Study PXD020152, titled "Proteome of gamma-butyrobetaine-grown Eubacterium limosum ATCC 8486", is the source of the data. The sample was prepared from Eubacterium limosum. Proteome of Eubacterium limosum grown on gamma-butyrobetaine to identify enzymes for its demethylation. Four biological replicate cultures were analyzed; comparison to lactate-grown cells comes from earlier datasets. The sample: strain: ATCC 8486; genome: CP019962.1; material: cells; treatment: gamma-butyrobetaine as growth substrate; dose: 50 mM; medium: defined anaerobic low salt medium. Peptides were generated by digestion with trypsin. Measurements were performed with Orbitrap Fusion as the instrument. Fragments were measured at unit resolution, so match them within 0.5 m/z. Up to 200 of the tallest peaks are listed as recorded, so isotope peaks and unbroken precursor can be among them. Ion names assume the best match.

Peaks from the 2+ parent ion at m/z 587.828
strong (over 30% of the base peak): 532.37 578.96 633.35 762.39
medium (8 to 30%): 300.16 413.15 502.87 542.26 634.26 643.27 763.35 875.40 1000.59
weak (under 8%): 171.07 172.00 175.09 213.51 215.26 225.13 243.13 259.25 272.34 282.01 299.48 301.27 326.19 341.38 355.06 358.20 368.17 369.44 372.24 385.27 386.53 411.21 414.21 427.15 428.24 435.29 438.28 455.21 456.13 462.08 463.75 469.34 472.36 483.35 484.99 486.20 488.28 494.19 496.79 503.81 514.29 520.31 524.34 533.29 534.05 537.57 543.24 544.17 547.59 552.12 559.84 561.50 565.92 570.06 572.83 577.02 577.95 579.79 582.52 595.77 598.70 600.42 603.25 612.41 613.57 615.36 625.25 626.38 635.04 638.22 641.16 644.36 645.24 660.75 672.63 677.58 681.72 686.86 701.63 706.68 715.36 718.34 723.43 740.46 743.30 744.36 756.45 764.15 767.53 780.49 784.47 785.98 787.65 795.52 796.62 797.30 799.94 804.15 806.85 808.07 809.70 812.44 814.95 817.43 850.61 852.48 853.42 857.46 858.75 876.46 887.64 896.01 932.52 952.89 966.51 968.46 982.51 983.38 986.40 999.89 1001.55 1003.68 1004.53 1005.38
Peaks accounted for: 175.09 y1 +R, 532.37 y4 +PFI, 633.35 y5 +T, 762.39 y6 +E, 875.40 y7 +L, 1004.53 y8 +E, 502.87 y8++, 300.16 b3 +GIE, 413.15 b4 +L, 542.26 b5 +E, 643.27 b6 +T, 1000.59 b9 +PFI, 744.36 y6-H2O, 385.27 a4, 578.96 prec-H2O++, 414.21 b4 isotope, 533.29 y4 isotope, 543.24 b5 isotope, 634.26 y5 isotope, 644.36 b6 isotope, 763.35 y6 isotope, 876.46 y7 isotope, 1001.55 b9 isotope, 1005.38 y8 isotope
Ranked matches:
  GIELETPFIR: high, 99%
Calculated monoisotopic mass: 1173.6394 Da
Matched intensity: 80%
Bond coverage: 6 of 9
Protein: Aspartate--tRNA ligase (aspS, A0AAC9QTV8)
Taxon: Eubacterium limosum
Observed mass: 1173.641 Da
Order not fixed by the main ion series: G1-I2, P7-I9